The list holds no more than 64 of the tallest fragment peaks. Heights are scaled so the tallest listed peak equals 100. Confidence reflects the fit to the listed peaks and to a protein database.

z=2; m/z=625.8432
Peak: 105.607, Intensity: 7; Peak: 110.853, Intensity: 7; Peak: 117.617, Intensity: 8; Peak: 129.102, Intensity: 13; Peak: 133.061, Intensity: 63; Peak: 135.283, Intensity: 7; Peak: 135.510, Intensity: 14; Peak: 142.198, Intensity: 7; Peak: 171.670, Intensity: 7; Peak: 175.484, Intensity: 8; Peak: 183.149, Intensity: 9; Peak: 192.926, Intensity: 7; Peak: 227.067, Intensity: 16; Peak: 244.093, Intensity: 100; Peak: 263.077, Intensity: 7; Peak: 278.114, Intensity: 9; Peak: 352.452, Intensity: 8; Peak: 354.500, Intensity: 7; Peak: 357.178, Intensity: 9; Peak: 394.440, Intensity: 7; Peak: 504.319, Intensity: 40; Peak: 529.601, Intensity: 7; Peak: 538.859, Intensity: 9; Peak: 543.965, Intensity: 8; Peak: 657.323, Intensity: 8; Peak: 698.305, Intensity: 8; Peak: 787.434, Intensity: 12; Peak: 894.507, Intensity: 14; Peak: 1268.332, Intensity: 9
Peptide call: DQLLYNPLFK [90%]
Mods: none | Monoisotopic mass: 1249.6707 Da | Matched intensity: 46% | Bond coverage: 3 of 9 | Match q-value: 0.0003 | Source protein: Polypeptide N-acetylgalactosaminyltransferase 3 (Galnt3, P70419) | Protein positions: 594-603 | Organism: Mus musculus | Observed mass: 1249.672 Da | Stretches of unproven order: D1-Q2, L4-N6, P7-K10
Peak assignments: 504.319 y4+ | 894.507 y7+ | 244.093 b2+ | 357.178 b3+ | 129.102 y1-H2O+ | 227.067 b2-NH3+ | 278.114 int. YN

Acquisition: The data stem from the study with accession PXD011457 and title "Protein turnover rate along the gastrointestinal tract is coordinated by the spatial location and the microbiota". Taxonomy: Mus musculus. Digest: trypsin. Fragmentation type: HCD.